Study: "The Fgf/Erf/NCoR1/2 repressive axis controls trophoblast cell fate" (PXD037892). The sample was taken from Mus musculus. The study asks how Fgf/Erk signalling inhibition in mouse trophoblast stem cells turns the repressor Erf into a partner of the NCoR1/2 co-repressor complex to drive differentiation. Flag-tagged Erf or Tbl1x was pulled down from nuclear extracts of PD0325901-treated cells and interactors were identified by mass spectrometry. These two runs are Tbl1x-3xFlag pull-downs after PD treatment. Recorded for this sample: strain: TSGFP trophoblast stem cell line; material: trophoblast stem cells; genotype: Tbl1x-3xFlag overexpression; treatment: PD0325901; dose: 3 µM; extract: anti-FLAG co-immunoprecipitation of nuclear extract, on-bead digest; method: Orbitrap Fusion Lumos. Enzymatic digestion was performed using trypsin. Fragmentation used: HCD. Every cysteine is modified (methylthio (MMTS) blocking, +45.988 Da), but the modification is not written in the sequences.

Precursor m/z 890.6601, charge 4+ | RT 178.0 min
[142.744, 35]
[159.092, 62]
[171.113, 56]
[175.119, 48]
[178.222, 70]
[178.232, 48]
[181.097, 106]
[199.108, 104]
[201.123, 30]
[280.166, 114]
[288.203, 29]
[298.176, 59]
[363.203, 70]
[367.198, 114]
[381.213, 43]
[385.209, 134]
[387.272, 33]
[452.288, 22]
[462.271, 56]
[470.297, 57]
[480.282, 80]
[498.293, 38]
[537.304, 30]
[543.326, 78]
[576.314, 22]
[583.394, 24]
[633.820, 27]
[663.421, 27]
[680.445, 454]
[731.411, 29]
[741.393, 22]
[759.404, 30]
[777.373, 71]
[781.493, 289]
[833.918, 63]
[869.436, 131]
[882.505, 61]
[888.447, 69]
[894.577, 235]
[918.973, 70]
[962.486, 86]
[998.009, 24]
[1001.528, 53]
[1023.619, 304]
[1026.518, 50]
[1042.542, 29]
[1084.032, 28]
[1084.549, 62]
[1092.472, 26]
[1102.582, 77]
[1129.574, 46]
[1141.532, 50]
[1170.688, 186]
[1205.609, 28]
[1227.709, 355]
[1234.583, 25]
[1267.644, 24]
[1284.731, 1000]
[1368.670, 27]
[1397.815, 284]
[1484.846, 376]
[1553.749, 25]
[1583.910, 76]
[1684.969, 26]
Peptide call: LSLGQSCLDEWDDGASVALSEAHSQFSHPSLAR
Certainty: confident
Lower-ranked matches: none close
Mods: only the fixed ones | Monoisotopic mass: 3558.6144 Da | Precursor error: -0.9 ppm | Explained intensity: 14% | Bond coverage: 15 of 32 | Protein: Unconventional myosin-XVIIIa (Myo18a, A0A4Y5WWJ7) | Species: Mus musculus | Precursor neutral mass: 3558.611 Da
Fragment assignments: 159.092 immonium W, 175.119 y1, 201.123 b2, 543.326 y5, 633.820 y11^2+, 777.373 y14^2+, 833.918 y15^2+, 869.436 y16^2+, 918.973 y17^2+, 962.486 y18^2+, 998.009 y19^2+, 1026.518 y20^2+, 1042.542 y9, 1084.032 y21^2+, 1092.472 b10, 1129.574 y10, 1234.583 y23^2+, 1553.749 y14